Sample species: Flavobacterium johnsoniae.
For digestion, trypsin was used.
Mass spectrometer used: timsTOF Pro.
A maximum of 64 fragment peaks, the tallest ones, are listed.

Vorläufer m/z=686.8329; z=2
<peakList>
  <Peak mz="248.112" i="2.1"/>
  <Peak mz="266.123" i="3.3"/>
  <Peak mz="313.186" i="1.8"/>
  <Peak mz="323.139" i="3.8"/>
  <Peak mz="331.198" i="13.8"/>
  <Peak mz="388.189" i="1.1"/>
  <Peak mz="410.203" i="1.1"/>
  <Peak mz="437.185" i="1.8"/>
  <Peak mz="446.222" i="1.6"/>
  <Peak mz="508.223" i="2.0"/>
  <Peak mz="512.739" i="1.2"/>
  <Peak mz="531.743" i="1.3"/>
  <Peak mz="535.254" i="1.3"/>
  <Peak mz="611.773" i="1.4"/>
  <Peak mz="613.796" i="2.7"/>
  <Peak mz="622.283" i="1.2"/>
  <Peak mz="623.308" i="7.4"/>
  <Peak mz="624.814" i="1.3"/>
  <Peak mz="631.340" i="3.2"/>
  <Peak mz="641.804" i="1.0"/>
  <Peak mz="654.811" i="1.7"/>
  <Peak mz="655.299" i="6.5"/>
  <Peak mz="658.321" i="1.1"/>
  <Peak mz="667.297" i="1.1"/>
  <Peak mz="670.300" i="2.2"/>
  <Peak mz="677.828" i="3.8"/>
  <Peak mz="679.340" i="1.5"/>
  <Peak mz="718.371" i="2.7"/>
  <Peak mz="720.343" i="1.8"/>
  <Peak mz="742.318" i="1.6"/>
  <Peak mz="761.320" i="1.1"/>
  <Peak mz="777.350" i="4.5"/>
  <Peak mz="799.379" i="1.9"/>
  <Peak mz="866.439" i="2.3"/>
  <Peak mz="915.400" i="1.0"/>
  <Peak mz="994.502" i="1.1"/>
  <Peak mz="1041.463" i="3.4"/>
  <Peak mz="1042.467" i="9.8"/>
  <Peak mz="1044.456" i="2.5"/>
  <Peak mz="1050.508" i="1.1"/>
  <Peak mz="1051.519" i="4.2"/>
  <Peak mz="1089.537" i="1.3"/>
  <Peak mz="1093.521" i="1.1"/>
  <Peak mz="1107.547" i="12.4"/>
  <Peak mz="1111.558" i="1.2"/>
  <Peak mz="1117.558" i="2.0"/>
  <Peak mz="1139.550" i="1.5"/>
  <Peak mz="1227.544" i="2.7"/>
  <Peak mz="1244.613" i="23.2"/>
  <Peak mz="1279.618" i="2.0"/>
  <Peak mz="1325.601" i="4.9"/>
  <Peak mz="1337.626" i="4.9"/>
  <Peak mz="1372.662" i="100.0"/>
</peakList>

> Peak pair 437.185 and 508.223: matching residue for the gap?
A gap of 71.038 fits alanine (A), residue mass 71.037.

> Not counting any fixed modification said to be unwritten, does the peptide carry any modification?
No, there is none to report.

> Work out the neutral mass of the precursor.
Evaluating 2 × (m/z − 1.00728) gives 1371.651 Da.

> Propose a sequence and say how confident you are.
GAHGGGAFSGKDPSK, probability 99%

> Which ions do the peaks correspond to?
248.112 b3-H2O, 266.123 b3, 313.186 y3-H2O, 331.198 y3, 437.185 b6, 446.222 y4, 508.223 b7, 512.739 b12-H2O²⁺, 613.796 y13-H2O²⁺, 631.340 y6, 655.299 b8, 658.321 y14²⁺, 677.828 parent-H2O²⁺, 718.371 y7, 742.318 b9, 1042.467 b12, 1050.508 y11, 1089.537 y12-H2O, 1107.547 y12, 1244.613 y13, 1372.662 parent

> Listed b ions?
b3, b6, b7, b8, b9 and b12.

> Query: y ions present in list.
y3, y4, y6, y7, y11, y12, y13 and y14.